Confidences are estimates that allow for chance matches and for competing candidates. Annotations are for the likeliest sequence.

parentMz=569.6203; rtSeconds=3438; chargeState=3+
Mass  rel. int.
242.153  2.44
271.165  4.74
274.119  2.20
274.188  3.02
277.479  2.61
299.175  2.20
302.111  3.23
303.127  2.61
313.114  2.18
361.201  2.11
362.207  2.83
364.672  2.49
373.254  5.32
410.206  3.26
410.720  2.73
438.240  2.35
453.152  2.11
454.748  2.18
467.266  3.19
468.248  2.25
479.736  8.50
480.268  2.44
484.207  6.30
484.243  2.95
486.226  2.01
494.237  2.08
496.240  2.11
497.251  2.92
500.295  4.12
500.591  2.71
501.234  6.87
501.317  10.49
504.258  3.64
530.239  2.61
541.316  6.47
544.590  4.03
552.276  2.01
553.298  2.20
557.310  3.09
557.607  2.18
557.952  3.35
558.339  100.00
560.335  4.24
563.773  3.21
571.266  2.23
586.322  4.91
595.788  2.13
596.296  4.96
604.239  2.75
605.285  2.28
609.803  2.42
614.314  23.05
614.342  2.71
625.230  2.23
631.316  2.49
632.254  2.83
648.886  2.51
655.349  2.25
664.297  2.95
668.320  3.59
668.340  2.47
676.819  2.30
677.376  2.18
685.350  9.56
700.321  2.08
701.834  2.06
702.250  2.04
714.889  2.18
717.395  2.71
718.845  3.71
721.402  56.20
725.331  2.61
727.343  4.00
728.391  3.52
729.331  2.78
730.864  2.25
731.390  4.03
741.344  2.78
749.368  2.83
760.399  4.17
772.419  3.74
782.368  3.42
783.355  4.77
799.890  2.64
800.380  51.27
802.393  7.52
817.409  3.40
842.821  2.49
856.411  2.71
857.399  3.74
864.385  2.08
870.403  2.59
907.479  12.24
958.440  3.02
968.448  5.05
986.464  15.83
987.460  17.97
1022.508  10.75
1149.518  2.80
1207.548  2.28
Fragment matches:
mz,ion
274.188,y2
361.201,y6 2+
373.254,y3
484.207,b4-NH3
501.234,b4
501.317,y4
541.316,y5-NH3
558.339,y5
586.322,a5
596.296,b5-H2O
614.314,b5
668.320,b6-NH3
685.350,b6
721.402,y6
782.368,b7-H2O
783.355,b7-NH3
800.380,b7
907.479,y7
968.448,b8-H2O
986.464,b8
987.460,b8 isotope
1022.508,y8
1149.518,b9
Matches: {"KEENLADWYGQVVR": "99%"}
Molecular formula: C76H115N21O24 | Intensity explained: 62% | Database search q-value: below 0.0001 | Neutral mass: 1705.839 Da | Order not shown by the fragments: K1-N4, V13-R14

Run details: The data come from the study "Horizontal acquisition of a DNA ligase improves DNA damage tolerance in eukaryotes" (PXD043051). The sample material stems from Adineta vaga. Recorded for this sample: material: whole animal soluble protein extract. Protease used: trypsin. Spectrometer: timsTOF Pro.